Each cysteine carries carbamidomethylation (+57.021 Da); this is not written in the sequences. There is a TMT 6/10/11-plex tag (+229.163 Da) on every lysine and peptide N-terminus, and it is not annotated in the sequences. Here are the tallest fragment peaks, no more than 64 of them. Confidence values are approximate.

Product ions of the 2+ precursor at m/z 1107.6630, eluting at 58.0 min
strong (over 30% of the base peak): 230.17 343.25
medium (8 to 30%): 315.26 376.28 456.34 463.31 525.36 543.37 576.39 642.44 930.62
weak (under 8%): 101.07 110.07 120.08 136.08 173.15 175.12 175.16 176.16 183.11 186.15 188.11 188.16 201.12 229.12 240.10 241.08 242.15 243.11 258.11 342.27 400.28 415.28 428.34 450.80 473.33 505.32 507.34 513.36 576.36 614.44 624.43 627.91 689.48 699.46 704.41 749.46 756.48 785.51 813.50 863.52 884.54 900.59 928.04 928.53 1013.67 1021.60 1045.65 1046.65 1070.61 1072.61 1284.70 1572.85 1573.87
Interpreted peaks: {"y1 +K": 376.28, "y2 +S": 463.31, "y3 +L": 576.39, "y4 +I": 689.48, "y6 +LQ": 930.62, "y7 +D": 1045.65, "b1 +I": 343.25, "b2 +L": 456.34, "b3 +S": 543.37, "b4 +V": 642.44, "b5 +G": 699.46, "b6 +G": 756.48, "b7 +G": 813.50, "b8 +A": 884.54, "b10 +GE": 1070.61, "b12 +VD": 1284.70, "b3-H2O": 525.36, "b4-H2O": 624.43, "a1": 315.26, "a2": 428.34, "a4": 614.44, "a7": 785.51, "int(LS-H2O)": 183.11, "int(LS)": 201.12, "int(EV)": 229.12, "int(AGE-H2O)": 240.10, "int(LQ)": 242.15, "int(GGGA)": 243.11, "int(AGE)": 258.11, "immonium Q": 101.07, "intact tag": 230.17}
Likeliest peptide: ILSVGGGAGEVDLQILSK
Match confidence: 99%
Molecular formula: C93[13C]8H174N22[15N]2O30; Calculated monoisotopic mass: 2213.3037 Da; Precursor error: +3.5 ppm; Matched intensity: 79%; Bonds covered: 15 of 17; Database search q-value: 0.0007; Source protein: Histamine N-methyltransferase (Hnmt, Q91VF2); Taxon: Mus musculus; Precursor neutral mass: 2213.311 Da

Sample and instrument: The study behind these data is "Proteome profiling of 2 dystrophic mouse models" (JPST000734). This one is from Mus musculus. Proteome profiling of tibialis anterior muscle from wild-type C57BL/6 mice and two dystrophin-deficient Duchenne muscular dystrophy models (mdx and mdx52) at three ages, with three mice per group. Each age was analysed as one TMT10 set containing all three genotypes, then fractionated by peptide isoelectric focusing. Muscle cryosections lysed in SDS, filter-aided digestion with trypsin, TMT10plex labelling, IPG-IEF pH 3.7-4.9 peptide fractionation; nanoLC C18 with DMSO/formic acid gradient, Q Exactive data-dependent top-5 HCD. Conditions of this sample: strain: C57BL/6 background; material: tibialis anterior muscle; health: mixed: healthy and Duchenne muscular dystrophy models; multiplexed genotypes: wild type, mdx, mdx52 (3 mice each); fraction: IEF fraction 43. Proteins were digested with trypsin. Acquisition: HCD on Q Exactive.